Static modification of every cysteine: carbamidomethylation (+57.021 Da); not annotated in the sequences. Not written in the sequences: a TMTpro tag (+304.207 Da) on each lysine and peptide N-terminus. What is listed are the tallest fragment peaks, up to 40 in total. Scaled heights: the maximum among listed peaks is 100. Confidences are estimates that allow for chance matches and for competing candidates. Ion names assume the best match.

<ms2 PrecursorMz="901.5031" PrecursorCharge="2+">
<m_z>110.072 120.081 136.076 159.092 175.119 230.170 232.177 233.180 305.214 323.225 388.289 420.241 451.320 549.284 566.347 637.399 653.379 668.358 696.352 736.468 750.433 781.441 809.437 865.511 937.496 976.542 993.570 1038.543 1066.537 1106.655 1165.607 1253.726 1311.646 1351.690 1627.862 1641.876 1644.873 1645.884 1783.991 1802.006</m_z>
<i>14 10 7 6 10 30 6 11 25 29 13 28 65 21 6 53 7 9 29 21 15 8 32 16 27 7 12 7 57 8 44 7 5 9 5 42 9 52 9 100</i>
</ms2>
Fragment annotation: 451.320 is y1+ +K; 637.399 is y2+ +W; 736.468 is y3+ +V; 865.511 is y4+ +E; 993.570 is y5+ +Q; 1106.655 is y6+ +L; 1253.726 is y7+ +F; 420.241 is b1+ +D; 549.284 is b2+ +E; 696.352 is b3+ +F; 809.437 is b4+ +L; 937.496 is b5+ +Q; 1066.537 is b6+ +E; 1165.607 is b7+ +V; 1351.690 is b8+ +W; 976.542 is y5-NH3+; 668.358 is a3+; 781.441 is a4+; 1038.543 is a6+; 1802.006 is precursor+; 120.081 is imm. F; 159.092 is imm. W; 305.214 is whole tag
Candidate: DEFLQEVWK
Est. probability: 99%
Modified residues: only the fixed ones
Formula: C72[13C]14H130N14[15N]4O23
Share of listed intensity explained: 69%
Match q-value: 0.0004
Stretches of unproven order: none

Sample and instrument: Taxonomy: Python bivittatus. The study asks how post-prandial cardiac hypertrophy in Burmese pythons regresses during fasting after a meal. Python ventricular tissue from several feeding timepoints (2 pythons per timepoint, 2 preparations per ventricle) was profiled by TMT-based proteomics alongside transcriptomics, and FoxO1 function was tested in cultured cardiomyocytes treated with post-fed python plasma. The sample: material: heart ventricle tissue; mixed: pooled feeding timepoints (TMT multiplex). Peptides were produced with trypsin as the protease. Mass spectrometer used: Q Exactive HF-X. The peak lists were processed by MaxQuant, which moves fragments of known charge to their 1+ m/z.